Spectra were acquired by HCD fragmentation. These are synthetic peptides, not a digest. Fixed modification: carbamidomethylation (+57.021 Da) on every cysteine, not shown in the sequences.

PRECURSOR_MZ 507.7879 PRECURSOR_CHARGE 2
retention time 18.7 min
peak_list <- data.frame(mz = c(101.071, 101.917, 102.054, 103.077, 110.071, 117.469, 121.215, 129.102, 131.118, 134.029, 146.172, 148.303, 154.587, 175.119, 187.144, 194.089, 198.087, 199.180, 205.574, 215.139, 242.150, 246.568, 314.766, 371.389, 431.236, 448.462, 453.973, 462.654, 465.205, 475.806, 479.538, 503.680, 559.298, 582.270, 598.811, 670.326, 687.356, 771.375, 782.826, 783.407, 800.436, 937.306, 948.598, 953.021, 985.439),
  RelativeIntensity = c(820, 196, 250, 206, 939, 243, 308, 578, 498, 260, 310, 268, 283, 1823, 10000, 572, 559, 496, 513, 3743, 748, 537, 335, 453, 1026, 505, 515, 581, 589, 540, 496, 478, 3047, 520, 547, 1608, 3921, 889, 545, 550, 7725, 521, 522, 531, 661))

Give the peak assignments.
101.071 [imm(Q)], 175.119 [y1], 187.144 [a2], 215.139 [b2], 242.150 [int. LQ], 431.236 [y3], 559.298 [y4], 670.326 [y5-17], 687.356 [y5], 783.407 [y6-17], 800.436 [y6]

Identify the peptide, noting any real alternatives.
1) TILQQQQR, near certain, 99%

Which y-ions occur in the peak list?
y1, y3, y4, y5 and y6.